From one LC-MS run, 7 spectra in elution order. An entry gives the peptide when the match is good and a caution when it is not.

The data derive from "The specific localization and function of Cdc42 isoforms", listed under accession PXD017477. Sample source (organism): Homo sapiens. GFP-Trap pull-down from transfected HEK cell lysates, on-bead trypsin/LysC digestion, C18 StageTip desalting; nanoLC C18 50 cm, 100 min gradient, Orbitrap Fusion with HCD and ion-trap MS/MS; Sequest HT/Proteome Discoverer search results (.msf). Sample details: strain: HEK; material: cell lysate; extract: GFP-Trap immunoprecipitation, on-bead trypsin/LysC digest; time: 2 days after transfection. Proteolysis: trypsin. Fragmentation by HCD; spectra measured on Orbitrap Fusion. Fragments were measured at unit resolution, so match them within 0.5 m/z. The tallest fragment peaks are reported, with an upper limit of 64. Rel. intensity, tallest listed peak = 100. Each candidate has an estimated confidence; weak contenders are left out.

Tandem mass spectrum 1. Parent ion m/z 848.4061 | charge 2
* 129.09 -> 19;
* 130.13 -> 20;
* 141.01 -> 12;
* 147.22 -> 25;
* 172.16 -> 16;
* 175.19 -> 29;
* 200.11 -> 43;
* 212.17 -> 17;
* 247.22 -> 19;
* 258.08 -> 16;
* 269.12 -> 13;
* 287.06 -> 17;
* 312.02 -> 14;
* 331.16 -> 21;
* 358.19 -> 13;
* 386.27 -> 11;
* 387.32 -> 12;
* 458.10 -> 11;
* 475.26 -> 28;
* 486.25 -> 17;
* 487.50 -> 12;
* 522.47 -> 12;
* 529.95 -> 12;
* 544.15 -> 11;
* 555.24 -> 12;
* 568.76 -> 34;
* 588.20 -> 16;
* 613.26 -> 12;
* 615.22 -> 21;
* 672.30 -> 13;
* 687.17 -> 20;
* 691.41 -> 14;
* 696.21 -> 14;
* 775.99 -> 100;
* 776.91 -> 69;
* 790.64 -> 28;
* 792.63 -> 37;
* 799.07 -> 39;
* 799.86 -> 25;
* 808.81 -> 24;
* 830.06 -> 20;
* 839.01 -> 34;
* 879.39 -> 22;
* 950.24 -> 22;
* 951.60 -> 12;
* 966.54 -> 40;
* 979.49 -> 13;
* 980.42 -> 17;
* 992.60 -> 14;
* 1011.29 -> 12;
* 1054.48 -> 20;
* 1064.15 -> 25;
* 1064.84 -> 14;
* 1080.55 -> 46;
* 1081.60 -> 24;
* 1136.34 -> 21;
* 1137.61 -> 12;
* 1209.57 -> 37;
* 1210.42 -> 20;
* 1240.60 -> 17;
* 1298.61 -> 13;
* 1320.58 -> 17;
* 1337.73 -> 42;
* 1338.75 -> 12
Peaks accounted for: 147.22: y1, 331.16: y3, 475.26: y5, 588.20: y6, 691.41: y7, 792.63: y8, 879.39: y9, 966.54: y10, 1080.55: y11, 1209.57: y12, 1337.73: y13, 358.19: b4, 486.25: b5, 615.22: b6, 129.09: y1-H2O, 130.13: y1-NH3, 1320.58: y13-NH3, 141.01: b2-H2O, 212.17: b3-H2O, 458.10: a5 or y5-NH3, 839.01: parent-H2O++, 1081.60: y11 iso1, 1210.42: y12 iso1, 1338.75: y13 iso1
Call: ASAQQENSSTCIGSAIK via the M+1 peak
ID confidence: 90%

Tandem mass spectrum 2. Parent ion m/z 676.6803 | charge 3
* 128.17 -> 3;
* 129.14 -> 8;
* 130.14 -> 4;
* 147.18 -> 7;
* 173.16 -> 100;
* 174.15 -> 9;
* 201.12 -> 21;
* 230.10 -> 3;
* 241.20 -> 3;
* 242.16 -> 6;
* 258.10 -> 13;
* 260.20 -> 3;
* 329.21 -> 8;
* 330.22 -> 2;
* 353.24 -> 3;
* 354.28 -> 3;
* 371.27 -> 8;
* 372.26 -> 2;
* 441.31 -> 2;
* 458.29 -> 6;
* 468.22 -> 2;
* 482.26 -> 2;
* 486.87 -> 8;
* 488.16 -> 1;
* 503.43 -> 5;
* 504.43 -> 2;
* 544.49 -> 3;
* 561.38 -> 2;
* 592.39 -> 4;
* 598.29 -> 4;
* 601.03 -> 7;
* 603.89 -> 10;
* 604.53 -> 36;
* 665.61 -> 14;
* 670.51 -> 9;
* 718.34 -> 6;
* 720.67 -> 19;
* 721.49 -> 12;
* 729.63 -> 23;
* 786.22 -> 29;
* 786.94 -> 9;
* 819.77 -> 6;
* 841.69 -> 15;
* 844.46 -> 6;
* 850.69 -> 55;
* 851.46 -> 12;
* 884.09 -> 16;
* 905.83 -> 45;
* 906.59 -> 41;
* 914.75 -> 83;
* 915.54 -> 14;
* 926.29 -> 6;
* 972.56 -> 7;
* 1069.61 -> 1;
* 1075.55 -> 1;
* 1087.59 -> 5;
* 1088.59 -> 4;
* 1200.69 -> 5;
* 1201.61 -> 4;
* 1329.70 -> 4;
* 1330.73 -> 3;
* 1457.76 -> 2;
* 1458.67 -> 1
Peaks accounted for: 147.18: y1, 503.43: y4, 844.46: y7, 972.56: y8, 1087.59: y9, 544.49: y9++, 1200.69: y10, 601.03: y10++, 1329.70: y11, 665.61: y11++, 1457.76: y12, 786.22: y13++, 850.69: y14++, 914.75: y15++, 201.12: b2, 329.21: b3, 458.29: b4, 129.14: y1-H2O, 720.67: y12-H2O++, 841.69: y14-H2O++, 173.16: a2, 729.63: y12++ or y6, 905.83: y15-H2O++ or y15-NH3++, 504.43: y4 iso1, 1088.59: y9 iso1, 1201.61: y10 iso1, 1330.73: y11 iso1, 1458.67: y12 iso1
Call: SIQEIQELDKDD[Dehydrated]ESLRK
ID confidence: 30%
Alternative assignments: SIQEIQELDKD[Dehydrated]DESLRK [30%]; SIQEIQELDKDDE[Dehydrated]SLRK [20%]; SIQEIQELDKDDES[Dehydrated]LRK [5%]
Positional isomers that this scan does not fully resolve.

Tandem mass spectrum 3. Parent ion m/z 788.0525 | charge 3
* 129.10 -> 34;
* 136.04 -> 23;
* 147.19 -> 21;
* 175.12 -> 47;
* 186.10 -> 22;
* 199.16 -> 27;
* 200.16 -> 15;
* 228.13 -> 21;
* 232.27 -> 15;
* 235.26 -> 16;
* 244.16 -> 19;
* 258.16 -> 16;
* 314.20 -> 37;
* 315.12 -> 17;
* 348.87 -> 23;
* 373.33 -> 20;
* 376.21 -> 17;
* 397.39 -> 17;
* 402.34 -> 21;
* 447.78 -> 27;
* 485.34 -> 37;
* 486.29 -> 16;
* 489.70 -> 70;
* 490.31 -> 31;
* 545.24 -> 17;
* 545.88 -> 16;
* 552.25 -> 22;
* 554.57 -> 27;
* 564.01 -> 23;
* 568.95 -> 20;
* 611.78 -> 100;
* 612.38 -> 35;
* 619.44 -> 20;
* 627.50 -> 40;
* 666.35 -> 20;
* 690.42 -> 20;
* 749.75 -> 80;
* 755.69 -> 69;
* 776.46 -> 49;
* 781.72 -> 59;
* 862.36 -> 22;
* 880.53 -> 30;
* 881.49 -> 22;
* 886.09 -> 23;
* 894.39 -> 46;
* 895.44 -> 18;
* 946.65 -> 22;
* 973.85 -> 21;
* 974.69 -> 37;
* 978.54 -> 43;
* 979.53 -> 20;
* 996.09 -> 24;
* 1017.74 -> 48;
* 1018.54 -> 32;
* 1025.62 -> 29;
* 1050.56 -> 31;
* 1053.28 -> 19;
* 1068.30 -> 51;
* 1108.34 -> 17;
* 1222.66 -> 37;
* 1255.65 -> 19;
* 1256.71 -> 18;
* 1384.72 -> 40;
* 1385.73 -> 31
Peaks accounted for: 175.12: y1, 402.34: y4, 627.50: y6, 314.20: y6++, 881.49: y8, 978.54: y9, 554.57: y10++, 373.33: b3, 447.78: b8++, 1025.62: b9, 564.01: b10++, 1255.65: b11, 1384.72: b12, 348.87: y7-H3PO4++, 880.53: y9-H3PO4, 946.65: y18-H3PO4++, 199.16: b2-H2O, 755.69: parent-H3PO4+++, 979.53: y9 iso1, 1256.71: b11 iso1, 1385.73: b12 iso1
Call: SERPPTILMTEEPSS[Phospho]PKGAVR
ID confidence: 95%
Calculated mass: 2361.1400 Da; Bond coverage: 10 of 20; Residues whose order the peaks leave open: S1-R3, P4-L8, S14-S15, P16-K17, G18-V20

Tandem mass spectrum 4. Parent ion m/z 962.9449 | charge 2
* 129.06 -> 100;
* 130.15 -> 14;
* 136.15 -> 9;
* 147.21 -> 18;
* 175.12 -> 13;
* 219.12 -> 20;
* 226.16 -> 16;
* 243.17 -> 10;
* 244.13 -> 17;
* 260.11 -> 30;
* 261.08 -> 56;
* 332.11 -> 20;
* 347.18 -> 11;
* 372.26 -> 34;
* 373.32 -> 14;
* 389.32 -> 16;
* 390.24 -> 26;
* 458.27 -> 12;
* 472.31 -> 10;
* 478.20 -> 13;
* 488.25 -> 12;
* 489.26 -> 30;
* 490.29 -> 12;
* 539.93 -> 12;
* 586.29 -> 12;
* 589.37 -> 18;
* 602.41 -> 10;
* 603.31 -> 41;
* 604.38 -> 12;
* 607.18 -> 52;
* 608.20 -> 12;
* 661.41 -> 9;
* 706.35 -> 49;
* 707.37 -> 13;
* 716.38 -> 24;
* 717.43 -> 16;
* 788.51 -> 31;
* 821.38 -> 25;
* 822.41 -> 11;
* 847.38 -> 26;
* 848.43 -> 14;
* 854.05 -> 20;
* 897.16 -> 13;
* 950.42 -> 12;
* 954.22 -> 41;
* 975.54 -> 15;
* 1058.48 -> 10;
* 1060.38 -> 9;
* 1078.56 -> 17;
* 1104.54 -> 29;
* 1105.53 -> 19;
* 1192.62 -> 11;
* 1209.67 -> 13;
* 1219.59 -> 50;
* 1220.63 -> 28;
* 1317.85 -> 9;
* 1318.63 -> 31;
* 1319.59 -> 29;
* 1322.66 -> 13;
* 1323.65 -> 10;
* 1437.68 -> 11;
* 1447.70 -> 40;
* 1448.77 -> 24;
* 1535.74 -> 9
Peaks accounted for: 147.21: y1, 261.08: y2, 390.24: y3, 489.26: y4, 603.31: y5, 716.38: y6, 847.38: y7, 975.54: y8, 488.25: y8++, 1104.54: y9, 1219.59: y10, 1318.63: y11, 1447.70: y12, 788.51: y13++, 854.05: y14++, 219.12: b2, 478.20: b4, 607.18: b5, 706.35: b6, 821.38: b7, 950.42: b8, 1078.56: b9, 539.93: b9++, 1322.66: b11, 1535.74: b13, 129.06: y1-H2O, 243.17: y2-H2O, 244.13: y2-NH3, 372.26: y3-H2O, 472.31: y4-NH3, 586.29: y5-NH3, 332.11: b3-H2O, 589.37: b5-H2O, 1060.38: b9-H2O, 954.22: parent-H2O++, 490.29: y4 iso1, 604.38: y5 iso1, 608.20: b5 iso1, 707.37: b6 iso1, 822.41: b7 iso1, 848.43: y7 iso1, 1105.53: y9 iso1, 1220.63: y10 iso1, 1319.59: y11 iso1, 1323.65: b11 iso1, 1448.77: y12 iso1
Call: MSMKEVDEQMLNVQ[Deamidated]NK
ID confidence: 95%
Calculated mass: 1923.8740 Da; Bond coverage: 14 of 15; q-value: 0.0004; Residues whose order the peaks leave open: M1-S2

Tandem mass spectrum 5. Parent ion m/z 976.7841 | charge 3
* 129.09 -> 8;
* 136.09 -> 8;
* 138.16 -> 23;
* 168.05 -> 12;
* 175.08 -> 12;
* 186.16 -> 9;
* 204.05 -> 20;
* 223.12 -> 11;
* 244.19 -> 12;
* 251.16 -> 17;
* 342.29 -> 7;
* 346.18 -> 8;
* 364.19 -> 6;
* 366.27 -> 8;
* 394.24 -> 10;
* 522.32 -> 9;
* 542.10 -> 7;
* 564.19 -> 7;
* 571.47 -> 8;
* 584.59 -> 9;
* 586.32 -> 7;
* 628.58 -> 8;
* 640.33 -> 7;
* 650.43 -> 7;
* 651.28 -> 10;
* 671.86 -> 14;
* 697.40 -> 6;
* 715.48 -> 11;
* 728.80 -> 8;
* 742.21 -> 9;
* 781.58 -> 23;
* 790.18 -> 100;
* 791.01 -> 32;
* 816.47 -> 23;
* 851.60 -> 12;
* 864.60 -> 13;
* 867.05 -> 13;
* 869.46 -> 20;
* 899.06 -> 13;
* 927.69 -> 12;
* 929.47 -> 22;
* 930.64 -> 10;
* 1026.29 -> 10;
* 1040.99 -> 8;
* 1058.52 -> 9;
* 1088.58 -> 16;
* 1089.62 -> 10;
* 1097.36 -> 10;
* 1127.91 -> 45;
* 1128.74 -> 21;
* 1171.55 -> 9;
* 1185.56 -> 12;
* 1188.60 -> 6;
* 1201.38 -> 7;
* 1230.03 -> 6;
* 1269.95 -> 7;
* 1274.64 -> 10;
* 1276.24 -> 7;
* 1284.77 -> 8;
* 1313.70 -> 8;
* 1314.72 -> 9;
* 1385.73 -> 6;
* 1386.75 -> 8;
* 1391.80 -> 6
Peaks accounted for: 175.08: y1, 816.47: y7, 929.47: y8, 1185.56: y10, 1314.72: y11, 1385.73: y12, 790.18: y14++, 1313.70: y24++, 586.32: b7, 697.40: y6-H2O, 1276.24: y23-H2O++, 342.29: b5-H2O, 927.69: b19-H2O++ or y17++, 930.64: y8 iso1
Call: SGASGPENFQVGSMPPAQ[Deamidated]QQITSGQMHR
ID confidence: 40%
Alternative assignments: SGASGPENFQVGSMPPAQQQ[Deamidated]ITSGQMHR [25%]; SGASGPEN[Deamidated]FQVGSMPPAQQQITSGQMHR [15%]; SGASGPENFQVGSMPPAQQQITSGQMHR via the M+1 peak [5%]

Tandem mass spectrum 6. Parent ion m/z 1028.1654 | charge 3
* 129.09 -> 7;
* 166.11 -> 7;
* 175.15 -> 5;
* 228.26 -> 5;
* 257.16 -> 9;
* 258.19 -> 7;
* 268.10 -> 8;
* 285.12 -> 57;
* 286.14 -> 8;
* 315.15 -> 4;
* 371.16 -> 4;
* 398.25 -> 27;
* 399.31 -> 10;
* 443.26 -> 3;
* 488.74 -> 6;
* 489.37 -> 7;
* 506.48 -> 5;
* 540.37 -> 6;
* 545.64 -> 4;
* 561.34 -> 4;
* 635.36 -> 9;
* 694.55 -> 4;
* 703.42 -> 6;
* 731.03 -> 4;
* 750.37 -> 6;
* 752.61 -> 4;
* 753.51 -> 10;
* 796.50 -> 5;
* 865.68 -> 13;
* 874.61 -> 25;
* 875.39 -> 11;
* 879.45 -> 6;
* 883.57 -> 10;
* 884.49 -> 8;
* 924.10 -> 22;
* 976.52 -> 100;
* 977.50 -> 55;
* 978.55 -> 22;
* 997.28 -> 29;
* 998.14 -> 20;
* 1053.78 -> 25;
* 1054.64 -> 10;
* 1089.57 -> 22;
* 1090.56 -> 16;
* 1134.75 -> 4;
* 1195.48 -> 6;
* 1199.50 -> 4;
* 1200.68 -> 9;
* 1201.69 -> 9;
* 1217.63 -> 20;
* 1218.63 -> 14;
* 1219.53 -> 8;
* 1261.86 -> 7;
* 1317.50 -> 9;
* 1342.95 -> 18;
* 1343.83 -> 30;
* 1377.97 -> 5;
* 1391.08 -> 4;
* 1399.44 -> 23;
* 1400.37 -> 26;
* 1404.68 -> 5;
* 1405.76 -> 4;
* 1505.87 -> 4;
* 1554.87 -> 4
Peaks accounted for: 175.15: y1, 635.36: y5, 750.37: y6, 879.45: y7, 976.52: y8, 488.74: y8++, 1089.57: y9, 1217.63: y10, 1342.95: y24++, 1399.44: y25++, 285.12: b2, 398.25: b3, 561.34: b4, 703.42: b12++, 796.50: b14++, 883.57: b16++, 997.28: b18++, 1053.78: b19++, 228.26: y2-H2O, 1200.68: y10-NH3, 268.10: b2-NH3, 874.61: b16-H2O++, 924.10: b17-H2O++, 257.16: a2, 977.50: y8 iso1, 1090.56: y9 iso1, 1218.63: y10 iso1
Call: FHIYNGTRPCESVSSSVQLPEDELFAR via the M+1 peak
ID confidence: 80%
Alternative assignments: FHIYNGTRPCESVSSSVQ[+0.9840]LPEDELFAR [10%]
A deamidated peptide is hard to tell from a heavier isotope of the unmodified one.

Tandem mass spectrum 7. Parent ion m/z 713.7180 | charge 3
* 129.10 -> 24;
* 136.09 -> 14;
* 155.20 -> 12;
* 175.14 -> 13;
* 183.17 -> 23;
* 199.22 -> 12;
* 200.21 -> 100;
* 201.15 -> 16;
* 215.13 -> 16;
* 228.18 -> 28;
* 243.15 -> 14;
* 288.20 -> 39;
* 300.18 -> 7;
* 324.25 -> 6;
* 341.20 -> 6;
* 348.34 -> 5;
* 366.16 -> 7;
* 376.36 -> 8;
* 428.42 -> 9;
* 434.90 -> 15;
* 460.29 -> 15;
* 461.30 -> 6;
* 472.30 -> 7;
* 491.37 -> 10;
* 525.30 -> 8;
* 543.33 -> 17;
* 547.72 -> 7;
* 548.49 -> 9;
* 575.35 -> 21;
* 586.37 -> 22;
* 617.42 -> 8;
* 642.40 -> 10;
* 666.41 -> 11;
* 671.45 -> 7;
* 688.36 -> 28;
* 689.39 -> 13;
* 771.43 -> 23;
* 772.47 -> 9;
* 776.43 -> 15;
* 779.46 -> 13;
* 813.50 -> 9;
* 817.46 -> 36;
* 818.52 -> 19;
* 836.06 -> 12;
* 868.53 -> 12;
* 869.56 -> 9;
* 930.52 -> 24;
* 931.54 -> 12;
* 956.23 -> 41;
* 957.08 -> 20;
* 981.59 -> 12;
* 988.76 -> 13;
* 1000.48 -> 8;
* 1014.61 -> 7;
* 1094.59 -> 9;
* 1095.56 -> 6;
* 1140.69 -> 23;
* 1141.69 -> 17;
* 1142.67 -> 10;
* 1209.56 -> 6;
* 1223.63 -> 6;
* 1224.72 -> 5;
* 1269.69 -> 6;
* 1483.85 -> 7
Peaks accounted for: 175.14: y1, 288.20: y2, 460.29: y4, 575.35: y5, 688.36: y6, 817.46: y7, 930.52: y8, 1140.69: y10, 1269.69: y11, 1483.85: y13, 956.23: y17++, 228.18: b2, 548.49: b10++, 868.53: b16++, 671.45: y6-NH3, 200.21: a2, 461.30: y4 iso1, 689.39: y6 iso1, 818.52: y7 iso1, 931.54: y8 iso1, 1141.69: y10 iso1
Call: NIPTTKDVEPLLEIDGDIR via the M+1 peak
ID confidence: 99%
Calculated mass: 2137.1267 Da; Bond coverage: 13 of 18; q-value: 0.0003; Residues whose order the peaks leave open: N1-I2, P3-K6, D7-V8